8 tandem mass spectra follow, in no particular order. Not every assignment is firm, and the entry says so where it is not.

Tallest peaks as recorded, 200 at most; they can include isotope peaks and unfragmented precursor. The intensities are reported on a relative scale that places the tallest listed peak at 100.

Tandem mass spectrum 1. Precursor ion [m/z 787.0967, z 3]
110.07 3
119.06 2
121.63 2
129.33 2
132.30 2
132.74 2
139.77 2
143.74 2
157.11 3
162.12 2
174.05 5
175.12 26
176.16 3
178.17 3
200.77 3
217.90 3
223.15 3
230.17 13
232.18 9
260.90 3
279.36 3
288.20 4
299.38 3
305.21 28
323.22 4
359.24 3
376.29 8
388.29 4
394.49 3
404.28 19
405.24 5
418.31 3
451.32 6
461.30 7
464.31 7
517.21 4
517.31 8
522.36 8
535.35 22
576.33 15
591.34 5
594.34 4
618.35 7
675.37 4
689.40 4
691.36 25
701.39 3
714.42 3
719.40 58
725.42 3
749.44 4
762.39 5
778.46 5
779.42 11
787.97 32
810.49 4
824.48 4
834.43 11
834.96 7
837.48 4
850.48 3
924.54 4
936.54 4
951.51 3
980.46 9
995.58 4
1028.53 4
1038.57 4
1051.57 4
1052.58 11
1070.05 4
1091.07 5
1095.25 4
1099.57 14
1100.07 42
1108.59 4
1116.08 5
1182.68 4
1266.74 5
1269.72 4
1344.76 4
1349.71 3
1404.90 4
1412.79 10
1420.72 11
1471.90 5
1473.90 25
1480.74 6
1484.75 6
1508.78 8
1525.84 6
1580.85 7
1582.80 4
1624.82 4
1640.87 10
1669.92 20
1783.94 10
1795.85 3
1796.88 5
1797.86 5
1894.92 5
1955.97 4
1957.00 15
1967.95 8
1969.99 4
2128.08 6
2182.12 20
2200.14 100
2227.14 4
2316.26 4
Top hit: [TMTpro]-VGDDAW[Dioxidation]IK[TMTpro]DTTGTALR (confidence 90%)
Chemical formula: C90[13C]14H169N23[15N]4O34 | Calculated mass: 2358.2676 Da
Fragment assignments: 157.11 = y1-H2O+, 175.12 = y1+, 288.20 = y2+, 305.21 = tag ion, 359.24 = y3+, 376.29 = a1+, 404.28 = b1+, 461.30 = b2+, 517.31 = y5+, 576.33 = b3+, 618.35 = y6+, 691.36 = b4+, 701.39 = y7-H2O+, 719.40 = y7+, 762.39 = b5+, 834.43 = y8+, 834.96 = y12++, 980.46 = b6+, 1266.74 = y9+, 1525.84 = b8+, 1580.85 = y11-NH3+, 1640.87 = b9+, 1783.94 = y13+

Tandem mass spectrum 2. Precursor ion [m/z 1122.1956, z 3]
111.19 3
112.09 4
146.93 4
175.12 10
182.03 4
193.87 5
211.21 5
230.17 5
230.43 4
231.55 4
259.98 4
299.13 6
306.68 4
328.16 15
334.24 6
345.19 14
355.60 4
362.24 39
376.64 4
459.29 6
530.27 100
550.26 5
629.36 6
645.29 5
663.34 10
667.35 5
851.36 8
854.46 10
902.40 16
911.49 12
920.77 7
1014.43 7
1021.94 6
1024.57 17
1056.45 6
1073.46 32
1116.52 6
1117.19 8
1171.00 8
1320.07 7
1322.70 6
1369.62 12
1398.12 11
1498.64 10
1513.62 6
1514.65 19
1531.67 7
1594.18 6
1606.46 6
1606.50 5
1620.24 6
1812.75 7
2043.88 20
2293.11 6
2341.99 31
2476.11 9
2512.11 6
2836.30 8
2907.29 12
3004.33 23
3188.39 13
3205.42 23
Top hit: [TMTpro]-GPP[Oxidation]GPQGLP[Oxidation]GQP[Oxidation]GTAGEP[Oxidation]GRDGNP[Oxidation]GSDGQP[Oxidation]GR (confidence 40%)
Fragment assignments: 112.09 = imm R-NH3, 175.12 = y1+, 299.13 = internal P[Oxidation]GQ, 328.16 = y3-NH3+, 334.24 = a1+, 345.19 = y3+, 362.24 = b1+, 459.29 = b2+, 530.27 = y5+, 629.36 = b4+, 645.29 = y6+, 854.46 = b6+, 902.40 = y9+, 911.49 = b7+, 1021.94 = y21++, 1024.57 = b8+, 1073.46 = y11+, 1116.52 = precursor-NH3+++, 1171.00 = y24++, 1322.70 = b11+, 1514.65 = y15+

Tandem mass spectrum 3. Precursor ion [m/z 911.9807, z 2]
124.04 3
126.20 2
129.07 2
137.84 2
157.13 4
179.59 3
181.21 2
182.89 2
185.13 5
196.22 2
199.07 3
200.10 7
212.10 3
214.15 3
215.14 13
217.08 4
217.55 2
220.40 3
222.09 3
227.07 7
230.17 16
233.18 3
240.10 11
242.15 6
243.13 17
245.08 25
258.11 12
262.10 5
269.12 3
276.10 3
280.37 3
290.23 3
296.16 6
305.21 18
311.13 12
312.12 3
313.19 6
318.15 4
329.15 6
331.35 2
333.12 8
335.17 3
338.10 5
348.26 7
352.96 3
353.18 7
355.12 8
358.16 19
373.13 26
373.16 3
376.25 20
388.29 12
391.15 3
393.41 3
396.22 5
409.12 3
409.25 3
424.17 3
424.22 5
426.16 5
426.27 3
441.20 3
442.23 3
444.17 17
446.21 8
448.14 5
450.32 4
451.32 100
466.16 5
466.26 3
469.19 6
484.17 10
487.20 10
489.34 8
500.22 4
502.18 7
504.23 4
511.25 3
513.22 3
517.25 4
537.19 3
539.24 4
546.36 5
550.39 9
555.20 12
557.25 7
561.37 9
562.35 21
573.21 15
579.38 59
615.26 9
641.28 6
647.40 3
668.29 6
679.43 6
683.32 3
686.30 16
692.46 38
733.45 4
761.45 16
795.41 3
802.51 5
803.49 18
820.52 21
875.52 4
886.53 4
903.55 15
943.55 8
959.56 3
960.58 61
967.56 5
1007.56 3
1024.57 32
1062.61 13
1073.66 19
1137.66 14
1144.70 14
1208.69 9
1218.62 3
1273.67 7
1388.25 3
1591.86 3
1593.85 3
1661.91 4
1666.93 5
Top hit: IEDEQALGM[Oxidation]QLQK[TMTpro] (confidence 99%)
Chemical formula: C71[13C]7H132N18[15N]2O27S | Calculated mass: 1821.9467 Da
Fragment assignments: 215.14 = a2+, 242.15 = internal ALG, 243.13 = b2+, 305.21 = tag ion, 311.13 = internal EQA-H2O, 313.19 = internal QAL, 318.15 = internal LGM[Oxidation], 329.15 = internal EQA, 333.12 = internal GM[Oxidation]Q, 355.12 = internal DEQ-H2O, 358.16 = b3+, 373.13 = internal DEQ, 442.23 = internal EQAL, 444.17 = internal DEQA, 446.21 = internal LGM[Oxidation]Q, 451.32 = y1+, 469.19 = b4-H2O+, 487.20 = b4+, 502.18 = internal EDEQ, 517.25 = internal M[Oxidation]QLQ, 561.37 = y2-H2O+, 562.35 = y2-NH3+, 579.38 = y2+, 615.26 = b5+, 668.29 = b6-H2O+, 686.30 = b6+, 692.46 = y3+, 802.51 = y4-H2O+, 803.49 = y4-NH3+, 820.52 = y4+, 903.55 = y5-CH4SO+, 960.58 = y6-CH4SO+, 967.56 = y5+, 1007.56 = y6-NH3+, 1024.57 = y6+, 1073.66 = y7-CH4SO+, 1137.66 = y7+, 1144.70 = y8-CH4SO+, 1208.69 = y8+

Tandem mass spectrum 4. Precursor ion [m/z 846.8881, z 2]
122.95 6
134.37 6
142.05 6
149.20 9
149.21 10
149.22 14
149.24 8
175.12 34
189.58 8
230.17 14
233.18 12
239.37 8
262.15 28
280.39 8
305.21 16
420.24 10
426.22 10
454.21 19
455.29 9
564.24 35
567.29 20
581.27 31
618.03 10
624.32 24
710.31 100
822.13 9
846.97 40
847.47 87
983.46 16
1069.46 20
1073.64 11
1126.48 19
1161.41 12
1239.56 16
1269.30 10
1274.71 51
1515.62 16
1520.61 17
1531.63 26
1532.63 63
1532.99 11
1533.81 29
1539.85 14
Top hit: [+304.2071]-C[+45.9877]LGPFDEW[+3.9949]ESR (confidence 40%)
Fragment assignments: 175.12 = y1+, 262.15 = y2+, 305.21 = tag ion, 426.22 = a1+, 454.21 = b1+, 564.24 = y4-NH3+, 567.29 = b2+, 581.27 = y4+, 624.32 = b3+, 710.31 = y5+, 983.46 = b6+, 1069.46 = y8+, 1126.48 = y9+, 1239.56 = y10+

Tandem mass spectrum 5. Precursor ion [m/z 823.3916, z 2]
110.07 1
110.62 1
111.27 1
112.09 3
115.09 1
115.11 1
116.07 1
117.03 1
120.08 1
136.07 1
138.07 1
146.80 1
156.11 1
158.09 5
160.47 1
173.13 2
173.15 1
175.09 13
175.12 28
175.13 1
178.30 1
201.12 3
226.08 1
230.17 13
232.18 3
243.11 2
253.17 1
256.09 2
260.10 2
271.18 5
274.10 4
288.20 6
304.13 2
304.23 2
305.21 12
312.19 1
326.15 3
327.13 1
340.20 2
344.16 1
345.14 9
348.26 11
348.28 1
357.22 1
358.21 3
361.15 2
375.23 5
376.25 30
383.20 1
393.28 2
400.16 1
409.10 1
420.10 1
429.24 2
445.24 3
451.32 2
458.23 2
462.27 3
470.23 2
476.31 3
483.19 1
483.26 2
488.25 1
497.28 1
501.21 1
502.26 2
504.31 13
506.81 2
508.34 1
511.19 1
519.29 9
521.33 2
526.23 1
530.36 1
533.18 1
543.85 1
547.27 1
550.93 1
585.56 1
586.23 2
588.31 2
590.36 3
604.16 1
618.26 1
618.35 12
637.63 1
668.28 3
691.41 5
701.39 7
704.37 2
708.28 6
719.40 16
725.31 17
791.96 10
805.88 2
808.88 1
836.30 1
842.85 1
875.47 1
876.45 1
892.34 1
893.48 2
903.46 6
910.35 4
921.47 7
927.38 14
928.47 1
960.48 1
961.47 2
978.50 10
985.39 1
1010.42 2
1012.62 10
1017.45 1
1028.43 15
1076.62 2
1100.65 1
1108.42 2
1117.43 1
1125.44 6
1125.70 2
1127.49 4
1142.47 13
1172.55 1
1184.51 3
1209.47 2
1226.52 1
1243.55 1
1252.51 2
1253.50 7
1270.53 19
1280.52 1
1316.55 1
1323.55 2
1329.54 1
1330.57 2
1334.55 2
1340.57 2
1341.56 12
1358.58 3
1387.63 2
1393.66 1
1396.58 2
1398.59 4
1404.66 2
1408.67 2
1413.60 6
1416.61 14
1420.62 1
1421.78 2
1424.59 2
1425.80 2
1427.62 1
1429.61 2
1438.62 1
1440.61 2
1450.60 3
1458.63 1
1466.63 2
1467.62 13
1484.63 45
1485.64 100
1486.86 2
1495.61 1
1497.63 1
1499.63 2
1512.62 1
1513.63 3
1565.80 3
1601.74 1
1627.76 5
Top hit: [+304.2071]-AQNTW[+15.9949]GC[+45.9877]GSSLR (confidence 40%)
Fragment assignments: 112.09 = imm R-NH3, 158.09 = y1-NH3+, 173.13 = internal SL-CO, 175.12 = y1+, 201.12 = internal SL, 243.11 = internal QN, 260.10 = internal W[+15.9949]G, 271.18 = y2-NH3+, 288.20 = y2+, 304.13 = internal TW[+15.9949], 305.21 = tag ion, 326.15 = internal QNT-H2O, 344.16 = internal QNT, 348.26 = a1+, 357.22 = y3-H2O+, 358.21 = y3-NH3+, 361.15 = internal TW[+15.9949]G, 375.23 = y3+, 376.25 = b1+, 409.10 = internal W[+15.9949]GC[+45.9877], 445.24 = y4-NH3+, 462.27 = y4+, 476.31 = a2+, 502.26 = y5-NH3+, 504.31 = b2+, 519.29 = y5+, 590.36 = a3+, 618.35 = b3+, 668.28 = y6+, 691.41 = a4+, 701.39 = b4-H2O+, 708.28 = y7-NH3+, 719.40 = b4+, 725.31 = y7+, 893.48 = a5+, 903.46 = b5-H2O+, 910.35 = y8-NH3+, 921.47 = b5+, 927.38 = y8+, 960.48 = b6-H2O+, 961.47 = b6-NH3+, 978.50 = b6+, 1010.42 = y9-H2O+, 1028.43 = y9+, 1125.44 = y10-NH3+, 1127.49 = b7+, 1142.47 = y10+, 1184.51 = b8+, 1252.51 = y11-H2O+, 1253.50 = y11-NH3+, 1270.53 = y11+, 1340.57 = b10-H2O+, 1358.58 = b10+

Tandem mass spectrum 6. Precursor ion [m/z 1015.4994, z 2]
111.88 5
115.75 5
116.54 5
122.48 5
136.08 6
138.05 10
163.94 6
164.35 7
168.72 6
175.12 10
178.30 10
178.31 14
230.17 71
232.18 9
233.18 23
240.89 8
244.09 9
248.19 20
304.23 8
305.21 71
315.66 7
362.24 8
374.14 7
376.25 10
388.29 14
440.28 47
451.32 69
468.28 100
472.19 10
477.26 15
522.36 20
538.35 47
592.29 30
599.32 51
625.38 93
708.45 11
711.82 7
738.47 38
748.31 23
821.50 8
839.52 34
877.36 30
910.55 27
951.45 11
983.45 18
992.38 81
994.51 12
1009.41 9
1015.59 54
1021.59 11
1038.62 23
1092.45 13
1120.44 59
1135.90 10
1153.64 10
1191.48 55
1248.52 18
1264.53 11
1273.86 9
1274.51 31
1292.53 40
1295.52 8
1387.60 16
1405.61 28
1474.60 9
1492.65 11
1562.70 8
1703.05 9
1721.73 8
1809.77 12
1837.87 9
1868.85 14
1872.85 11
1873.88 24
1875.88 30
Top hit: [+304.2071]-YMC[+45.9877]EN[+0.9840]QATISSK[+304.2071] (confidence 90%)
Fragment assignments: 136.08 = imm Y, 244.09 = internal N[+0.9840]Q, 305.21 = tag ion, 440.28 = a1+, 451.32 = y1+, 468.28 = b1+, 538.35 = y2+, 599.32 = b2+, 625.38 = y3+, 738.47 = y4+, 748.31 = b3+, 821.50 = y5-H2O+, 839.52 = y5+, 877.36 = b4+, 910.55 = y6+, 992.38 = b5+, 1021.59 = y7-NH3+, 1038.62 = y7+, 1092.45 = a6+, 1120.44 = b6+, 1153.64 = y8+, 1191.48 = b7+, 1264.53 = a8+, 1274.51 = b8-H2O+, 1292.53 = b8+, 1387.60 = b9-H2O+, 1405.61 = b9+, 1492.65 = b10+

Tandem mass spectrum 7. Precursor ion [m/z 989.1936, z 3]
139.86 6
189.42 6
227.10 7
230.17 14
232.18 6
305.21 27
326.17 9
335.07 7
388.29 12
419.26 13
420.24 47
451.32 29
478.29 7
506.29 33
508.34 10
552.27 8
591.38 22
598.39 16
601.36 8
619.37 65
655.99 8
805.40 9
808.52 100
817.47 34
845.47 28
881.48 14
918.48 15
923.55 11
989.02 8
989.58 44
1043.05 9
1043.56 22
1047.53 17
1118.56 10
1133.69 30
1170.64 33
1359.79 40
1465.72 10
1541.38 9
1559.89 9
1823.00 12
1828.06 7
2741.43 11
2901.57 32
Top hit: [TMTpro]-N[Deamidated]AENAIEALK[TMTpro]EYEPEM[Oxidation]GK[TMTpro] (confidence 50%); or [TMTpro]-NAEN[Deamidated]AIEALK[TMTpro]EYEPEM[Oxidation]GK[TMTpro] (confidence 30%); or [TMTpro]-N[Deamidated]AENAIEALK[TMTpro]EYEP[Oxidation]EMGK[TMTpro] (confidence 5%)
Fragment assignments for the first candidate: 305.21 = tag ion, 420.24 = b1+, 451.32 = y1+, 508.34 = y2+, 591.38 = y3-CH4SO+, 805.40 = b5+, 817.47 = y5-CH4SO+, 881.48 = y5+, 918.48 = b6+, 1043.05 = b13++, 1047.53 = b7+, 1118.56 = b8+

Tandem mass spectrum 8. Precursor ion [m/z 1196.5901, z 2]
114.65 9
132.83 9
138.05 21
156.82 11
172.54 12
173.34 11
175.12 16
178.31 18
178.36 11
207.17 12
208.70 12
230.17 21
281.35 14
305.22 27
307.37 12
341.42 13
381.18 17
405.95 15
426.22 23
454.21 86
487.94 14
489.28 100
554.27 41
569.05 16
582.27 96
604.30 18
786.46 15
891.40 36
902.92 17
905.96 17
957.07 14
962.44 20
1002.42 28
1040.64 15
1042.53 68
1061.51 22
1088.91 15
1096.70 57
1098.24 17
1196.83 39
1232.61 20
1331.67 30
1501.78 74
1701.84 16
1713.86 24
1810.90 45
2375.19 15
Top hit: [+304.2071]-C[+45.9877]QPPDAVVW[+3.9949]PQNVDQVSR (confidence 40%)
Fragment assignments: 175.12 = y1+, 305.22 = tag ion, 381.18 = internal PPDA, 426.22 = a1+, 454.21 = b1+, 489.28 = y4+, 554.27 = a2+, 582.27 = b2+, 604.30 = y5+, 891.40 = b5+, 905.96 = y16++, 962.44 = b6+, 1042.53 = y9+, 1061.51 = b7+, 1232.61 = y10+, 1331.67 = y11+, 1501.78 = y13+, 1713.86 = y15+, 1810.90 = y16+

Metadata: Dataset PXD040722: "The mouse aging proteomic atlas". In terms of species, the sample is from Mus musculus. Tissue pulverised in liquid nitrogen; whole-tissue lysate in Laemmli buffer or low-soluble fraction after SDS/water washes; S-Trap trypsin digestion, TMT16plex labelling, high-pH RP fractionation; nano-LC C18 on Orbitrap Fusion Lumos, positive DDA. The proteins were cleaved with trypsin. Instrument: Orbitrap Fusion Lumos.